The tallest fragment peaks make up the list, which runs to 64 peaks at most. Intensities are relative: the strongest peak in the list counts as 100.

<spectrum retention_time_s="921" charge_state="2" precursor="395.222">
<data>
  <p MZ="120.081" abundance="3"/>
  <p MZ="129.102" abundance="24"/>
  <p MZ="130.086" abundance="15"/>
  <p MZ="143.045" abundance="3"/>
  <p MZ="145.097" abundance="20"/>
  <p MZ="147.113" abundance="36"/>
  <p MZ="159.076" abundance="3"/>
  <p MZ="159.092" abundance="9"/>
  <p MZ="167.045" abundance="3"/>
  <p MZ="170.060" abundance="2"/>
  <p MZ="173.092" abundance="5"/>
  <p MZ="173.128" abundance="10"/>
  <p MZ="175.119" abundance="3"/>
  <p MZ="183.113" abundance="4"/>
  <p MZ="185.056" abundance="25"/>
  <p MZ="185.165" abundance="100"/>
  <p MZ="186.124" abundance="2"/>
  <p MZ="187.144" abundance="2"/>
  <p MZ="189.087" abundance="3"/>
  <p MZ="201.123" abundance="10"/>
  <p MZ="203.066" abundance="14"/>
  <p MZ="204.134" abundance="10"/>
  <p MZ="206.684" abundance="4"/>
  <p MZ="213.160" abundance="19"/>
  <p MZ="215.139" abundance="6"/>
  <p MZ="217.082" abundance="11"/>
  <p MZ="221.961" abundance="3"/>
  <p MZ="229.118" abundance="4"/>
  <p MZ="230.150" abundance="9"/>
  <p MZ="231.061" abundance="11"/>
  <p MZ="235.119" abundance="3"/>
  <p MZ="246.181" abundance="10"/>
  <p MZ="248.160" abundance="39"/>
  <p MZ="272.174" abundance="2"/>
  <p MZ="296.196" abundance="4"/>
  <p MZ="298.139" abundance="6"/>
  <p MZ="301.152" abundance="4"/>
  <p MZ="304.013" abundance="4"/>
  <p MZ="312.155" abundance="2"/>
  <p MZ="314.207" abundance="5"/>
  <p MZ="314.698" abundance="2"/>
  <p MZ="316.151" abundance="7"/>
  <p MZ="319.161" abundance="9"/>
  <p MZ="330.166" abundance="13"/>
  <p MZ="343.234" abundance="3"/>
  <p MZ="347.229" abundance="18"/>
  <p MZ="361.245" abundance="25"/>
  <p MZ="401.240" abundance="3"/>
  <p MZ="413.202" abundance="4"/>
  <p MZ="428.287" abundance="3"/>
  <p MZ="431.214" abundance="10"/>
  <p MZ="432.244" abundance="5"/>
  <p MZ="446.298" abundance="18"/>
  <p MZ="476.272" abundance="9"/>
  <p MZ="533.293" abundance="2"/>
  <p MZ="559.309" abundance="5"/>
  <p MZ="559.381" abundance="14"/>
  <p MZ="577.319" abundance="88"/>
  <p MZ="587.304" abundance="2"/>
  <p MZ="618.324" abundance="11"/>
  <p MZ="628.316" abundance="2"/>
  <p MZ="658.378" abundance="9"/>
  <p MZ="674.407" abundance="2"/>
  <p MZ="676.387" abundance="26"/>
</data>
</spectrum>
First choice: DDLVTVK (0.99)
Mods: none
Chemical formula: C34H60N8O13
Matched intensity: 24%
Bonds covered: 6 of 6
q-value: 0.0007
Residues the ladder does not order: none
Fragment assignments: y_1 = 147.113, y_1-H2O = 129.102, y_3 = 347.229, y_4 = 446.298, y_1-NH3 = 130.086, a_2 = 203.066, y_5 = 559.381, b_2 = 231.061, y_2 = 246.181, a_3 = 316.151, y_4-NH3++ = 215.139, y_4-H2O = 428.287, y_6 = 674.407
Looks chimeric with: LVTDLTK/2 at m/z 395.24, with b_2 = 213.160, y_2 = 248.160, b_3 = 314.207, y_3 = 361.245, y_4 = 476.272, y_5 = 577.319, y_6 = 676.387

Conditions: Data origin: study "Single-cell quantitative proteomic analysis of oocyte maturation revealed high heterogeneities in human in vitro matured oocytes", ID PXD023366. The material is from Homo sapiens. Sample details: material: oocyte (single cell); time: germinal vesicle stage; treatment: none (immature). Proteolysis was carried out with trypsin. Fragmentation: HCD; instrument: Q Exactive HF.